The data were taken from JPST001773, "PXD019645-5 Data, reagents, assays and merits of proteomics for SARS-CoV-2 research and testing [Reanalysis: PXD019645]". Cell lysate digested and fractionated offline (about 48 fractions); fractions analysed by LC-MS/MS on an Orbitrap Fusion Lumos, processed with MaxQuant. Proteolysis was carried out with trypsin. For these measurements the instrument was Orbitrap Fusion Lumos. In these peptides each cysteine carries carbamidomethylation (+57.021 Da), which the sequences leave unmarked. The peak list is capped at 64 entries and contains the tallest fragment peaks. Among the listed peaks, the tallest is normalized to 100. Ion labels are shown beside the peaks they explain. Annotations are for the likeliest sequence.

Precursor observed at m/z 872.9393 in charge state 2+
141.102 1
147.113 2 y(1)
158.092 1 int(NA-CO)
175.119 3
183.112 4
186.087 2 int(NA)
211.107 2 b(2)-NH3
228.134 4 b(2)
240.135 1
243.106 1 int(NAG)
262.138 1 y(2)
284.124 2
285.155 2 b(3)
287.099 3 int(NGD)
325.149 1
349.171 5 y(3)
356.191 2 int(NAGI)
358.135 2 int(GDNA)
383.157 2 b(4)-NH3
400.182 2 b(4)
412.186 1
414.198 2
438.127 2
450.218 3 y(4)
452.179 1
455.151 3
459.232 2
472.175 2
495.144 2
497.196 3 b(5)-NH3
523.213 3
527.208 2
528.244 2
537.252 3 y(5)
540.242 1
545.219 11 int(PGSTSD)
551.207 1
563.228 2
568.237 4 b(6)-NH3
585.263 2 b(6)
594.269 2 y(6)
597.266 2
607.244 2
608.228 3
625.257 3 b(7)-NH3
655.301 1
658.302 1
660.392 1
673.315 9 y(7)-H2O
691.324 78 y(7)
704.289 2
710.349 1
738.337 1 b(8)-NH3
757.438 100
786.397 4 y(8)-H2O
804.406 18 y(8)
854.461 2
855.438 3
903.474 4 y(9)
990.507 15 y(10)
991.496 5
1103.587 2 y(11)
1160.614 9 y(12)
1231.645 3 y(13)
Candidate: LNGDNAGISVLPGSTSDK 0.99
Mods: none; Monoisotopic mass: 1743.8639 Da; Backbone bonds with an ion: 16 of 17; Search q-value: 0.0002; Observed mass: 1743.864 Da; Stretches of unproven order: L1-N2